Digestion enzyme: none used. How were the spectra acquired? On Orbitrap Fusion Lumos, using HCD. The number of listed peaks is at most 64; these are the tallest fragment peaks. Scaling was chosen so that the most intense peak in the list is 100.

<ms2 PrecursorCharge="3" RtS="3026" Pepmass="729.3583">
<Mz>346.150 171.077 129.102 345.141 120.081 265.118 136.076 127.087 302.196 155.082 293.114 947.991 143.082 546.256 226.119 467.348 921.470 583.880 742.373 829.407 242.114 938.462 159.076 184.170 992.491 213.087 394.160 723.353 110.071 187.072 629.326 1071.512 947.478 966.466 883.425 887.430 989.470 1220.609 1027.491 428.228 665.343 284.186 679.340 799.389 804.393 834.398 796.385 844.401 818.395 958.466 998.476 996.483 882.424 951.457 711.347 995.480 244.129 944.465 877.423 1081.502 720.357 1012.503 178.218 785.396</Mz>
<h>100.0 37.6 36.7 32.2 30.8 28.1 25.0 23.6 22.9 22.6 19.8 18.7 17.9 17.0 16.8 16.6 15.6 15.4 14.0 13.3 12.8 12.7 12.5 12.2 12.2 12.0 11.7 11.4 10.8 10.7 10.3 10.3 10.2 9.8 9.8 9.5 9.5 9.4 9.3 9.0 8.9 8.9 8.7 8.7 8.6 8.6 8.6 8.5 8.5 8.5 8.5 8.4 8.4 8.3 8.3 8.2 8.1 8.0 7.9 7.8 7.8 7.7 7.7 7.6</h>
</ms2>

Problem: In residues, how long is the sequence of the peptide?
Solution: A total of 19 residues.

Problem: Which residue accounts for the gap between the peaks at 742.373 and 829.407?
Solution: The gap comes to 87.034. The residue that fits is serine (S), residue mass 87.032.

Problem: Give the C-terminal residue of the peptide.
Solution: Asparagine, written N.

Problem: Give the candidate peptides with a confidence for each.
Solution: YETIDKELIDHSPKATPDN (prob. 99%)

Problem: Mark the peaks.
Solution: y3 at 345.141, y7 at 742.373, y8 at 829.407, y9 at 966.466, y10 at 1081.502, y17²⁺ at 947.478, b2 at 293.114, b3 at 394.160, b8 at 992.491, b10 at 1220.609, b11²⁺ at 679.340, b16²⁺ at 921.470, a2 at 265.118, precursor-H2O³⁺ at 723.353, immonium H at 110.071, immonium Y at 136.076

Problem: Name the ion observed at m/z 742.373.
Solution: m/z 742.373, ion y7, the last 7 residues (PKATPDN), charge 1+.